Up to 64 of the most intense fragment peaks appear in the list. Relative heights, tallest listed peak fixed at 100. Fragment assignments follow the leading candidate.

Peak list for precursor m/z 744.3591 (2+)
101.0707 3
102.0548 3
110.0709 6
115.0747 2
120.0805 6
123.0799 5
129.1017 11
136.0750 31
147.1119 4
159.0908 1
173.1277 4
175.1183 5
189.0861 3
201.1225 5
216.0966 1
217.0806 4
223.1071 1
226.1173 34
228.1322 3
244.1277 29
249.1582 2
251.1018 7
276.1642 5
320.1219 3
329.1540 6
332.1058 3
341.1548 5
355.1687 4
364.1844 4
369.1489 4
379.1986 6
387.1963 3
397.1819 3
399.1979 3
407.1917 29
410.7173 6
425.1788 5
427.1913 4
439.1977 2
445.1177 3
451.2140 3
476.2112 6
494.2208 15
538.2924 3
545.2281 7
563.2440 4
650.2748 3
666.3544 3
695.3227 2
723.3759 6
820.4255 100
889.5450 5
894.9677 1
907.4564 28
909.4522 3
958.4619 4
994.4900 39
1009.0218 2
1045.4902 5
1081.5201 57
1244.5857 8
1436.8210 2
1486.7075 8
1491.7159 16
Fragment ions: [(175.1183, "y1"), (276.1642, "y2"), (538.2924, "y4"), (666.3544, "y6"), (723.3759, "y7"), (820.4255, "y8"), (410.7173, "y8(2+)"), (907.4564, "y9"), (994.4900, "y10"), (1081.5201, "y11"), (1244.5857, "y12"), (244.1277, "b2"), (407.1917, "b3"), (494.2208, "b4"), (226.1173, "b2-H2O"), (476.2112, "b4-H2O"), (563.2440, "b5-H2O"), (650.2748, "b6-H2O"), (379.1986, "a3"), (173.1277, "internal VT-CO"), (201.1225, "internal VT"), (223.1071, "internal YS-CO"), (251.1018, "internal YS"), (364.1844, "internal LYS"), (451.2140, "internal LYSS"), (136.0750, "imm. Y")]
What it could be:
- [+43.0058]-SLYSSSPGGAYVTR | 0.90
Theoretical neutral mass: 1486.7052 Da | Mass error: -1.1 ppm | Bonds covered: 10 of 13 | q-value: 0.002 | Protein: Vimentin (Vim, P20152) | Residues: 51-64 | Order not shown by the fragments: S1-L2, G9-A10, Y11-V12

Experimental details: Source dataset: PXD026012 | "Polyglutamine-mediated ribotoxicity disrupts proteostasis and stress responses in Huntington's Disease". The study covers Homo sapiens and Mus musculus. Experimental condition: method: HCD, Orbitrap MS/MS peak list (MaxQuant). Protease: trypsin. Fragment peaks have been charge-reduced to 1+ wherever their charge could be determined.